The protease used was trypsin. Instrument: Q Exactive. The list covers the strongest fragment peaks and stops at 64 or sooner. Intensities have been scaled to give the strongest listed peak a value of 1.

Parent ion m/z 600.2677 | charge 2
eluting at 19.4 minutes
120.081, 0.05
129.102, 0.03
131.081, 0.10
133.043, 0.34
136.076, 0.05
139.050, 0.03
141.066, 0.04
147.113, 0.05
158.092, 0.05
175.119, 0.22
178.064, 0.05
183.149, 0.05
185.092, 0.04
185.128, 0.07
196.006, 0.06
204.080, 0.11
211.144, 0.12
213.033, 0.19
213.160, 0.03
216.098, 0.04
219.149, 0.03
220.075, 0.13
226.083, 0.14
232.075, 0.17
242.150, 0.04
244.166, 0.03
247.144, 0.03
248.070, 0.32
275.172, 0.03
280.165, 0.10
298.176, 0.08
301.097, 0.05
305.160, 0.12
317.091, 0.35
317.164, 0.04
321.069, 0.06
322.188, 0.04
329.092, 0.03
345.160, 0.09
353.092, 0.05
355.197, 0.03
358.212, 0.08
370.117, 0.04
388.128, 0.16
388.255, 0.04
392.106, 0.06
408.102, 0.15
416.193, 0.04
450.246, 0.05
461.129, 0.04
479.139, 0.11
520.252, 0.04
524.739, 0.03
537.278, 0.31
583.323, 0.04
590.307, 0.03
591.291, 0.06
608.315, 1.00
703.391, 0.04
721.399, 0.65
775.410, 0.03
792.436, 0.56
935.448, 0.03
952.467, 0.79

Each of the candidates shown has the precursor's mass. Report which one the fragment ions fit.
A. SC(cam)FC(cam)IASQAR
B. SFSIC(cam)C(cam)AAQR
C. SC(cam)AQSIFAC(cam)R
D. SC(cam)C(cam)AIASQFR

(D)

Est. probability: 0.99
Fragment ions: 120.081 imm. F, 133.043 imm. C(cam), 158.092 y1-NH3, 175.119 y1, 185.128 internal AI, 204.080 internal C(cam)A-CO, 216.098 internal SQ, 220.075 a2, 232.075 internal C(cam)A, 248.070 b2, 305.160 y2-NH3, 321.069 internal C(cam)C(cam), 322.188 y2, 345.160 internal C(cam)AI, 392.106 internal C(cam)C(cam)A, 408.102 b3, 450.246 y3, 461.129 b4-H2O, 479.139 b4, 520.252 y4-NH3, 537.278 y4, 590.307 y5-H2O, 591.291 y5-NH3, 608.315 y5, 703.391 y6-H2O, 721.399 y6, 775.410 y7-NH3, 792.436 y7, 935.448 y8-NH3, 952.467 y8